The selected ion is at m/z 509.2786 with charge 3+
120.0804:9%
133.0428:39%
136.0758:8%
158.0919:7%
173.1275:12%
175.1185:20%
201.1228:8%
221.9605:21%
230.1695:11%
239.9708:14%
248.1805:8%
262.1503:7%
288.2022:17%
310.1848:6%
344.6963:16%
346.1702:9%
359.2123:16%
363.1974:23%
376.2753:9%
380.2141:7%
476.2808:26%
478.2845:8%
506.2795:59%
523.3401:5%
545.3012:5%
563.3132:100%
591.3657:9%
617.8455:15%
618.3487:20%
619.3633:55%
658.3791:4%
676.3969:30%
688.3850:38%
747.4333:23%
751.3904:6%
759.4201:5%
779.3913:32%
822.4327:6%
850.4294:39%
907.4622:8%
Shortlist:
1. (tmt)-EFIC(cam)ALSITSR	very high
Elemental formula: C64[13C]4H113N16[15N]O20S | Calculated mass: 1524.8173 Da | Matched intensity: 74% | Organism: Mus musculus | Precursor neutral mass: 1524.814 Da
Fragment ions: [(563.3132, "y5"), (506.2795, "b2"), (619.3633, "b3"), (850.4294, "b5"), (133.0428, "imm C(cam)"), (779.3913, "b4"), (676.3969, "y6"), (476.2808, "y4"), (747.4333, "y7"), (363.1974, "y3"), (175.1185, "y1"), (359.2123, "b1"), (173.1275, "internal LS-28"), (230.1695, "cleaved tag"), (120.0804, "imm F"), (346.1702, "y3-17"), (591.3657, "a3"), (907.4622, "y8"), (478.2845, "a2"), (201.1228, "internal LS"), (158.0919, "y1-17"), (262.1503, "y2"), (822.4327, "a5"), (545.3012, "y5-18")]

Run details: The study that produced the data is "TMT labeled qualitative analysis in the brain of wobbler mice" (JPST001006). Sample: Mus musculus. Experimental condition: material: brain; tmt mix: wobbler and wild type; fraction: 5. Proteolysis: trypsin. Spectra from Q Exactive.